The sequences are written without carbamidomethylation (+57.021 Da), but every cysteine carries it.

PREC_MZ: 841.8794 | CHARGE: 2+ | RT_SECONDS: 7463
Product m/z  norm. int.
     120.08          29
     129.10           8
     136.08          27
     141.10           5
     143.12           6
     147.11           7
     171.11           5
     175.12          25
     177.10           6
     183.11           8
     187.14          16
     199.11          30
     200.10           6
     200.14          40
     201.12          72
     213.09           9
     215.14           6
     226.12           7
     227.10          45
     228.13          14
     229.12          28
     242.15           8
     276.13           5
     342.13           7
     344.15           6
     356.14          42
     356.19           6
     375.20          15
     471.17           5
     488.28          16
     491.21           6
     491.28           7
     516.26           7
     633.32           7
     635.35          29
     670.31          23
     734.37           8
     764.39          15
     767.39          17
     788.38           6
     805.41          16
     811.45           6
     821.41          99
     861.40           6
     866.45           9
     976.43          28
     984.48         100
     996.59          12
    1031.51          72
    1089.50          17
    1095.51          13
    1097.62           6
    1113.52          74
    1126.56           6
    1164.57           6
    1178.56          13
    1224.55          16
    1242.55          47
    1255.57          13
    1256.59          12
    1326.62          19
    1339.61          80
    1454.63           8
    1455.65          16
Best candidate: DLDPEEYGEFLAER (very high)
Modifications: none; Chemical formula: C74H107N17O28; Monoisotopic mass: 1681.7471 Da; Cleavages seen: 11 of 13; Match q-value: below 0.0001; Measured neutral mass: 1681.744 Da; Residues whose order the peaks leave open: D1-L2, A12-E13
Peak annotations:
984.48 y8
821.41 y7
1339.61 y11
1113.52 y9
201.12 a2
1242.55 y10
227.10 internal-PE
356.14 internal-PEE
199.11 internal-PE-CO
120.08 Imm-F
635.35 y5
229.12 b2
136.08 Imm-Y
175.12 y1
670.31 y11^2
488.28 y4
1224.55 y10-H2O
764.39 y6
375.20 y3
1095.51 y9-H2O
213.09 internal-DP
1454.63 y12
342.13 internal-DPE
344.15 b3

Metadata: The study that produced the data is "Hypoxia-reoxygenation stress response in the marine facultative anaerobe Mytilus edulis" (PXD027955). The sample material stems from Mytilus edulis. Conditions of this sample: material: digestive gland mitochondria; extract: phosphoprotein enrichment; treatment: hypoxia-reoxygenation (10 min anoxia, 15 min reoxygenation). The sample was digested using trypsin. Spectra from Q Exactive.